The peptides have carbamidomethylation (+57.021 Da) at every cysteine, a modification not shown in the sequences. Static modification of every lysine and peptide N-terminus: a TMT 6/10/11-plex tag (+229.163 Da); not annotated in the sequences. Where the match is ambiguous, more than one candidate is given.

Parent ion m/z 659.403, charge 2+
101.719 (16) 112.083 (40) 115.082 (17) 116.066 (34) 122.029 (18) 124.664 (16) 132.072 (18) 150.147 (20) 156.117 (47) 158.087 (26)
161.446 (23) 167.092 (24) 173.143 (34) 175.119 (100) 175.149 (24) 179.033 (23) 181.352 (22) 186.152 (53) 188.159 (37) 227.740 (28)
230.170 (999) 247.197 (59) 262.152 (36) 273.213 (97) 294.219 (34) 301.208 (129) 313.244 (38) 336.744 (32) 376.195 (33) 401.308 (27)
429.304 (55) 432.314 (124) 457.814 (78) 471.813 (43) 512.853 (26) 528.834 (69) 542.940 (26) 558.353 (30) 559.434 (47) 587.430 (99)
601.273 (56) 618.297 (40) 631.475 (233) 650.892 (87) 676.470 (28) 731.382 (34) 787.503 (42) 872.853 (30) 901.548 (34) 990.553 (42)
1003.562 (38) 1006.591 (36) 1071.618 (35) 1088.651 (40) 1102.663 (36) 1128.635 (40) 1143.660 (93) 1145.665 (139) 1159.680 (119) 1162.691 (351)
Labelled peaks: 175.119 (y1 +R), 262.152 (y2 +S), 376.195 (y3 +N), 618.297 (y5 +NQ), 731.382 (y6 +L), 587.430 (b1 +K), 471.813 (b4++ +LNQ), 528.834 (b5++ +N), 601.273 (y5-NH3), 559.434 (a1), 650.892 (precursor-NH3++), 230.170 (cleaved tag)
Best match: KLNQNSR
Confidence: 95%
Other candidates: none close
Mods: only the fixed ones; Share of listed intensity explained: 39%; Bond coverage: 5 of 6; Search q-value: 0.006; Organism: Homo sapiens; Observed mass: 1316.791 Da; Order taken from the database: N3-Q4

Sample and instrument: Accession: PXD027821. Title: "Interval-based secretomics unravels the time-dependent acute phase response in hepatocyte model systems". Sample species: Homo sapiens. Recorded for this sample: material: secretome (cell culture supernatant). The proteins had been digested by trypsin. Mass spectrometer used: Q Exactive.